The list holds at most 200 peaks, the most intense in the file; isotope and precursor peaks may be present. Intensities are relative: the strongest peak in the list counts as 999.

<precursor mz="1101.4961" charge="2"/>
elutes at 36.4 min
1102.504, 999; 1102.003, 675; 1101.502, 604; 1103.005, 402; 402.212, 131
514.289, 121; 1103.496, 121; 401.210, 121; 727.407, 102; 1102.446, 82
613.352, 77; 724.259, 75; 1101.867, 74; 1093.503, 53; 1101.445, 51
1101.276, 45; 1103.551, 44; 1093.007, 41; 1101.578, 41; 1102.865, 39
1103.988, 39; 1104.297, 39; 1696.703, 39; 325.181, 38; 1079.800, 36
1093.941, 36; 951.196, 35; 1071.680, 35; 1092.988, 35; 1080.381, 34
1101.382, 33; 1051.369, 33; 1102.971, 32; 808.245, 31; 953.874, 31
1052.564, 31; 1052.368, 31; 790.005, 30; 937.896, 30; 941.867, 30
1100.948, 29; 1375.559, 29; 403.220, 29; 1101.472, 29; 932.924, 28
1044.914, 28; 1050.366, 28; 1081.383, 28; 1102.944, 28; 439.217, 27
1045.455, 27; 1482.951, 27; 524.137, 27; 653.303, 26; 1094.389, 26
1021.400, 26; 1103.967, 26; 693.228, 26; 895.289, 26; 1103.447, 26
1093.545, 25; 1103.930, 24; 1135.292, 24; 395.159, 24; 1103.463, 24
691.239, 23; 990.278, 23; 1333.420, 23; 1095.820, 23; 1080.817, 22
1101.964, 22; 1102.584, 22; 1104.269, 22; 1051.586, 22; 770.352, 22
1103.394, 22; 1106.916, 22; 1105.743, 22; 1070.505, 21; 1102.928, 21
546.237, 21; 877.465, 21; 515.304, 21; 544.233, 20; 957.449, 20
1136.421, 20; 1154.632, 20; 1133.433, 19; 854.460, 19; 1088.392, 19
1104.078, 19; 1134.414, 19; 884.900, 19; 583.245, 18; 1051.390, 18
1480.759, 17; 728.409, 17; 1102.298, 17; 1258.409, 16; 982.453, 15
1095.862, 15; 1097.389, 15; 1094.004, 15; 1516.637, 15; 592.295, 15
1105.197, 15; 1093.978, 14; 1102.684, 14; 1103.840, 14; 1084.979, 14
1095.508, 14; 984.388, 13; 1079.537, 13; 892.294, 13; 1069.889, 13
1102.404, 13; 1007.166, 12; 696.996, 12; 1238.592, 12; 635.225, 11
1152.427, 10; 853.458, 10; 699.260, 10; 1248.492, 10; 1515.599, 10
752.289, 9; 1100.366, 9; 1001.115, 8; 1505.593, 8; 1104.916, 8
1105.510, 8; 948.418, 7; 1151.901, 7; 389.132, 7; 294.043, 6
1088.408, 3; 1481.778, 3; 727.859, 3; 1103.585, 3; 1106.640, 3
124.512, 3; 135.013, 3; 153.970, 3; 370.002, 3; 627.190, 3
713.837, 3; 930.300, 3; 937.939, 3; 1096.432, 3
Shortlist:
* ELSSM(ox)C(cam)PNDTPQVNVLPER, probability 90%
Mods: oxidation on M5 and carbamidomethylation on C6 | Molecular formula: C90H148N26O34S2 | Monoisotopic mass: 2201.0093 Da | Precursor mass error: -14.4 ppm | Precursor neutral mass: 2200.978 Da | Residues the ladder does not order: E1-C6, P7-D9, Q12-V13, P17-R19
Fragment ions:
401.210: y3
514.289: y4
613.352: y5
727.407: y6
1051.586: y9
724.259: b6
1050.366: b9
1248.492: b11
884.900: y15-NH3(2+)
1133.433: b10-H2O
1134.414: b10-NH3
1093.007: parent-NH3(2+)
1101.502: parent(2+)
728.409: y6+i
1051.369: b9+i
1052.368: b9+2i
1093.503: parent-NH3(2+)+i

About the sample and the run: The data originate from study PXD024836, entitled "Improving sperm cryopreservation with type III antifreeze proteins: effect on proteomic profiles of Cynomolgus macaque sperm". Recorded for this sample: organism: Macaca fascicularis; material: sperm. The digesting enzyme was trypsin. Data acquired on timsTOF Pro.